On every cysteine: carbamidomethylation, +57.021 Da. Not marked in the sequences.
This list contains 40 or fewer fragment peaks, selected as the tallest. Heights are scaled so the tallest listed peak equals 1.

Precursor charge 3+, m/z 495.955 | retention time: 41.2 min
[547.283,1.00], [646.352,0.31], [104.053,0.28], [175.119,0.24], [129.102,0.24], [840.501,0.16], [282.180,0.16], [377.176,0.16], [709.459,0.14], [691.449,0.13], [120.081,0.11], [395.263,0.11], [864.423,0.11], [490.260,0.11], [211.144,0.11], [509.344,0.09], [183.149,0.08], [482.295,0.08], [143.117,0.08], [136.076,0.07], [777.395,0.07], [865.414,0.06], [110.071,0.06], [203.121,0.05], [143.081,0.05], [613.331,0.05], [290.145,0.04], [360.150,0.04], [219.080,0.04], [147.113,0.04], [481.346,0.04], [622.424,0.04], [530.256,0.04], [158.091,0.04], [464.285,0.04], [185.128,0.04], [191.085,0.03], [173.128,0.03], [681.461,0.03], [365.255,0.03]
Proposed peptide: KVPLALSMVGLSDR
Chance of being right: 99%
Runners-up: none
Intensity explained: 79%
Backbone bonds with an ion: 9 of 13
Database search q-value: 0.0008
Protein's organism: Pseudoramibacter alactolyticus
Order not fixed by the main ion series: K1-A5
Fragment assignments:
mz,ion
175.119,y1 +R
290.145,y2 +D
377.176,y3 +S
490.260,y4 +L
547.283,y5 +G
646.352,y6 +V
777.395,y7 +M
864.423,y8 +S
509.344,b5
622.424,b6 +L
709.459,b7 +S
840.501,b8 +M
158.091,y1-NH3
360.150,y3-NH3
530.256,y5-NH3
211.144,b2-NH3
691.449,b7-H2O
481.346,a5
681.461,a7
185.128,LA internal
191.085,SM-CO internal
219.080,SM internal
282.180,PLA internal
395.263,PLAL internal
482.295,PLALS internal
104.053,immonium M

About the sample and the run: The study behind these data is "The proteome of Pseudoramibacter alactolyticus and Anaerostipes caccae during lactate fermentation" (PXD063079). Species listed for the study: Anaerostipes caccae and Pseudoramibacter alactolyticus. Digestion of the proteins employed trypsin. Fragmentation by HCD; spectra measured on Q Exactive.